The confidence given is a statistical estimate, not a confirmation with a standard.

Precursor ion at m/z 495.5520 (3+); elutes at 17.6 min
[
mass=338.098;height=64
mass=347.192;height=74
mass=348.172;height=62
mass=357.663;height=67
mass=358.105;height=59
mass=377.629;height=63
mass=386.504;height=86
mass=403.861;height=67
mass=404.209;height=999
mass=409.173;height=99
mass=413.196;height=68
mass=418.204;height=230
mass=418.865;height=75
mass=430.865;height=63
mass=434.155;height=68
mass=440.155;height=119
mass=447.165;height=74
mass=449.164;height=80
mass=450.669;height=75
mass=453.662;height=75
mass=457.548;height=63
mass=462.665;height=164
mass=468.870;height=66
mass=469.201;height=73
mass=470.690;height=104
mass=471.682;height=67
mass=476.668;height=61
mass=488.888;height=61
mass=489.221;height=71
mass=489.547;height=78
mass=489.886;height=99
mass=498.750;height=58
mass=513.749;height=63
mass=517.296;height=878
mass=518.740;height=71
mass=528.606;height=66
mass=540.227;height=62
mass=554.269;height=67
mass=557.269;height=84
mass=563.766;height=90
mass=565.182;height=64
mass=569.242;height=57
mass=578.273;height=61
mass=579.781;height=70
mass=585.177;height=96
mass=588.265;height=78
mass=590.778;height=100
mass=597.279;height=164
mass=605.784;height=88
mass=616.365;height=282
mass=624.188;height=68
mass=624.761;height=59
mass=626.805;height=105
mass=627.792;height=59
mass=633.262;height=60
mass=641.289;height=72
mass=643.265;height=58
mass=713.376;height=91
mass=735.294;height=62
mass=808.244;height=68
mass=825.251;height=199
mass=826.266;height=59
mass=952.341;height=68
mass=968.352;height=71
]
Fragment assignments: y3 at 347.192, y4 at 404.209, parent-H2O 3+ at 489.547, y5 at 517.296, y6 at 616.365, y7-NH3 at 713.376, b9 at 968.352
Possible peptides: {"DDPSQSTNVLGEAK plus an aluminium ion in place of three protons (+23.958 Da), site not determined": 0.40}
Neutral mass: 1483.634 Da

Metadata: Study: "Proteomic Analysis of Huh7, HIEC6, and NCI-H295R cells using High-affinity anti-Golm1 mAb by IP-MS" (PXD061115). Material from Homo sapiens was analysed. The digest was prepared with trypsin. The data come from Bruker Daltonics timsTOF series.